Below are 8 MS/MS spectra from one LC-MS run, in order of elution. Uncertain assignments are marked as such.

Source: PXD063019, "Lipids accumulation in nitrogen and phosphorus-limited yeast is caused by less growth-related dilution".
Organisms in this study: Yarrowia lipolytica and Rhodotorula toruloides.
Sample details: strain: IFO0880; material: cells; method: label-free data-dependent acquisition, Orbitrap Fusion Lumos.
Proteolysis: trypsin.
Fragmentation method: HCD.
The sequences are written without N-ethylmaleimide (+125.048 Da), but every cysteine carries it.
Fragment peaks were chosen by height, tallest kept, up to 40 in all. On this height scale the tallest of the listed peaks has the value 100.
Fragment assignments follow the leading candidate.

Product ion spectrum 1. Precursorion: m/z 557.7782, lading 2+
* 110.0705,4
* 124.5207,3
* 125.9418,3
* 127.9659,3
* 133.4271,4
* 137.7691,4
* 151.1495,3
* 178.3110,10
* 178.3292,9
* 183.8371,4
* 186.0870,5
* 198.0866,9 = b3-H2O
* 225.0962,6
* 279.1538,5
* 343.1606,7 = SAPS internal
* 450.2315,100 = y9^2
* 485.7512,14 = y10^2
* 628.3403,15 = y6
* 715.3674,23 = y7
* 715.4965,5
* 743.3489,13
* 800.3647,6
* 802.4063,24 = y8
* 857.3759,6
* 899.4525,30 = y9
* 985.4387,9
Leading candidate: GSAPSSAPSTPR
Probability correct: 90%
Chemical formula: C45H75N15O18
Calculated monoisotopic mass: 1113.5415 Da
Intensity explained: 68%
Backbone bonds with an ion: 5 of 11
Precursor neutral mass: 1113.542 Da

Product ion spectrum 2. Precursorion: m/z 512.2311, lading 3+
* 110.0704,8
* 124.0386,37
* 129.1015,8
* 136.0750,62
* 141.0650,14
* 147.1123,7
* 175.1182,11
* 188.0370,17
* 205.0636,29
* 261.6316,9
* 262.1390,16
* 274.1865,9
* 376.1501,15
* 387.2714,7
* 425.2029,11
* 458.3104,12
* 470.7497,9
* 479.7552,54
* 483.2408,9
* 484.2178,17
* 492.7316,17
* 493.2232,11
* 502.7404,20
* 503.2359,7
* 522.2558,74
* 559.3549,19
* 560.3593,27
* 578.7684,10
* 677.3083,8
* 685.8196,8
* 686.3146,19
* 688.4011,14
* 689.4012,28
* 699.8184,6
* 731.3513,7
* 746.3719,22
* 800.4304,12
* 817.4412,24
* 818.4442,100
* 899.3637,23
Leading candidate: unidentified
Precursor neutral mass: 1533.671 Da
Part of the spectrum fits: GM(+15.99)EETALVR, charge 2, m/z 511.25; its peaks: y1 175.12, b2 205.06, y2 274.19, y3 387.27, y4 458.31, y5 559.35, y6 688.40, y7 817.44

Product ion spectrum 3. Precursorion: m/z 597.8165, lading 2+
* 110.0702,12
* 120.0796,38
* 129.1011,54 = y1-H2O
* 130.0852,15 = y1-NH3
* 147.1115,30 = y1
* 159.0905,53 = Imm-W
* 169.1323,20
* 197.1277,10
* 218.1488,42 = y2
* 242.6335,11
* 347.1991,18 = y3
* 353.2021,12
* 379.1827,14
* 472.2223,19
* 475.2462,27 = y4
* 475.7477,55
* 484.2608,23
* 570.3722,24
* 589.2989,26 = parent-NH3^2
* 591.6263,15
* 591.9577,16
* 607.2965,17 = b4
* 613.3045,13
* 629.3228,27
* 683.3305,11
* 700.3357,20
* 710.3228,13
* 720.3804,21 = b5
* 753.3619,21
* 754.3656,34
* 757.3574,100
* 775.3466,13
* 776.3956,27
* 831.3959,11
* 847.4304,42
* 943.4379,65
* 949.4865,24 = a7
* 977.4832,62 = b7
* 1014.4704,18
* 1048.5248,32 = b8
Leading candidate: RYWTLQEAK
Probability correct: 85%
Chemical formula: C55H83N15O15
Calculated monoisotopic mass: 1193.6193 Da
Intensity explained: 38%
Backbone bonds with an ion: 5 of 8
Precursor neutral mass: 1193.618 Da

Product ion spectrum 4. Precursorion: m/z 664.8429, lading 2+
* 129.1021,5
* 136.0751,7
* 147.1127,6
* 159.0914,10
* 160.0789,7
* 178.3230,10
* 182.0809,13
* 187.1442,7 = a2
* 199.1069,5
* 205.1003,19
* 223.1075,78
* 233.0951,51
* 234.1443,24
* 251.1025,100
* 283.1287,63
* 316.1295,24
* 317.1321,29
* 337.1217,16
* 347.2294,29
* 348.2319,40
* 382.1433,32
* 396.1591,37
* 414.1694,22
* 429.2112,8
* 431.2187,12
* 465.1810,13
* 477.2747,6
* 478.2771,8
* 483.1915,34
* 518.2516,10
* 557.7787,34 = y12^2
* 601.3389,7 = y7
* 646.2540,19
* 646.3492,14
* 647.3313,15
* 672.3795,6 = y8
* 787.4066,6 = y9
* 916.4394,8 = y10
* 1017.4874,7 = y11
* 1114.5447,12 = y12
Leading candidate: TLPTEDAAAAAAAR
Probability correct: 90%
Chemical formula: C55H93N17O21
Calculated monoisotopic mass: 1327.6732 Da
Intensity explained: 10%
Backbone bonds with an ion: 6 of 13
Precursor neutral mass: 1327.671 Da

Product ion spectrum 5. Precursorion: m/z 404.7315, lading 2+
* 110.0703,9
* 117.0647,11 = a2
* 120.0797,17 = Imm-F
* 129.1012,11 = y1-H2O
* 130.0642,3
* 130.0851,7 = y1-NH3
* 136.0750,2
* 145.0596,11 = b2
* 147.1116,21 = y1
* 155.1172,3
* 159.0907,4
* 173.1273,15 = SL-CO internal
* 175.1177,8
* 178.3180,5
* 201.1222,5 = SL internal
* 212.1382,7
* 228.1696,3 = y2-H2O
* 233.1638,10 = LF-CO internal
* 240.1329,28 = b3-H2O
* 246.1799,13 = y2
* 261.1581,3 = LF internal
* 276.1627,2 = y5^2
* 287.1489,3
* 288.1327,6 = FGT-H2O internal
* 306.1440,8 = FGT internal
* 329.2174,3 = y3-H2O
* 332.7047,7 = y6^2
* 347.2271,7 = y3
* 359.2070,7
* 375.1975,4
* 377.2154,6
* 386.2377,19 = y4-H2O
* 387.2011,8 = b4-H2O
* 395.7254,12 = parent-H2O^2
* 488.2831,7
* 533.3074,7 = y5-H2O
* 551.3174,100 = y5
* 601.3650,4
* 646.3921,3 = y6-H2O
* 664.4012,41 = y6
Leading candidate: GSLFGTVK
Probability correct: 75%
Precursor neutral mass: 807.448 Da

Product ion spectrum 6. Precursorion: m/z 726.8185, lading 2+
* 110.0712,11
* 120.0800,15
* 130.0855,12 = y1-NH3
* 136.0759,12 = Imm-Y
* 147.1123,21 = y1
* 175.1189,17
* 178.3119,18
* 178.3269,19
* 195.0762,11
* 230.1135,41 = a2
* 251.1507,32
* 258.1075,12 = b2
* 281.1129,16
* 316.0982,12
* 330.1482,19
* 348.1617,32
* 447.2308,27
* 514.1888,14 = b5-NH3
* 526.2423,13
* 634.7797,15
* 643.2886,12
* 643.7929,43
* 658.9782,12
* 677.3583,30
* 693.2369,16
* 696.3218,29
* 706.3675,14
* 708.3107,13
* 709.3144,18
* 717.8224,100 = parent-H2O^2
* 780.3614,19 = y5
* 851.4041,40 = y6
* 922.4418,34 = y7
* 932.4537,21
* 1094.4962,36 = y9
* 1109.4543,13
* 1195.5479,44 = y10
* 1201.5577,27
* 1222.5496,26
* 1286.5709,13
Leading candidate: QETGDAACEYIK
Probability correct: 95%
Chemical formula: C61H93N15O24S
Calculated monoisotopic mass: 1451.6239 Da
Intensity explained: 41%
Backbone bonds with an ion: 6 of 11
Precursor neutral mass: 1451.622 Da

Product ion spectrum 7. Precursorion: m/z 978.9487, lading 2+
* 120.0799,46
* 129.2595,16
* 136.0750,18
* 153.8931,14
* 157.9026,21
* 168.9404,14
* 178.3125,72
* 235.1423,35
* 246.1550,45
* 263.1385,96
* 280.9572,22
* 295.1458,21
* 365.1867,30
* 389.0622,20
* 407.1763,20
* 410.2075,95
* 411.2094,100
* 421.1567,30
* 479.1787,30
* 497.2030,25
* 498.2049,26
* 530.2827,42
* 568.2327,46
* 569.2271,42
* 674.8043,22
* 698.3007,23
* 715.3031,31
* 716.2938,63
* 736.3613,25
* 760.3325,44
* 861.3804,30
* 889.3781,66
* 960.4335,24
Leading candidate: no peptide assigned
Precursor neutral mass: 1955.883 Da

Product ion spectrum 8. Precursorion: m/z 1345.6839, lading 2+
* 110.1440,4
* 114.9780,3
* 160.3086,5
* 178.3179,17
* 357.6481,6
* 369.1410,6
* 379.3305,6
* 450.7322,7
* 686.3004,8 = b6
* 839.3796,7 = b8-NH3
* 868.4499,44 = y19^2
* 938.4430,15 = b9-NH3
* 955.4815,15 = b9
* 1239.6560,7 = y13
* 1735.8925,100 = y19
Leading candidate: LEDDNVGLVPPGGSTPVSALSTASGPPR
Probability correct: 60%
Precursor neutral mass: 2689.353 Da